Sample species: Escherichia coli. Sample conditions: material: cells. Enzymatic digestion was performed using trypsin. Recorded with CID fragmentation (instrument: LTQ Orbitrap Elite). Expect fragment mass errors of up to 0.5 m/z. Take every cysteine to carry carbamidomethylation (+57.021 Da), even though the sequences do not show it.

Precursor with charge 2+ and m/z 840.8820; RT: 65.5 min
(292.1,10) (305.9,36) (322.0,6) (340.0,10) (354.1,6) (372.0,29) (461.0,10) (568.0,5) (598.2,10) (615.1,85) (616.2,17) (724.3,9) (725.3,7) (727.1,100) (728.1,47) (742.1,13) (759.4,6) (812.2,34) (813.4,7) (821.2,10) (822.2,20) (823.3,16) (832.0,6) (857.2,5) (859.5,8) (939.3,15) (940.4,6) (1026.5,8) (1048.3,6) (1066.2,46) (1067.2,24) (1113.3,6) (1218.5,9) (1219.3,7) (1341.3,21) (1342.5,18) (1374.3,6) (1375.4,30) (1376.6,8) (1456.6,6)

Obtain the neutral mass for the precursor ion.
1679.749 Da, obtained as 2 × (m/z − 1.00728).

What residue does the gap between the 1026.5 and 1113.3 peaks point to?
Measured gap 86.8 versus residue mass 87.0: a match to serine (S).

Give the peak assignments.
305.9 (y2) | 322.0 (b3-H2O) | 340.0 (b3) | 461.0 (y8-H2O++) | 568.0 (b5) | 615.1 (y5) | 616.2 (y5 isotope) | 742.1 (b7) | 821.2 (b8-H2O) | 939.3 (y8) | 940.4 (y8 isotope) | 1026.5 (y9) | 1048.3 (b10-H2O) | 1066.2 (b10) | 1067.2 (b10 isotope) | 1113.3 (y10) | 1341.3 (y12) | 1342.5 (y12 isotope) | 1375.4 (b13) | 1456.6 (y13)

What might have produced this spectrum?
HSDPMSSPNIPPDMR - very strong, 99%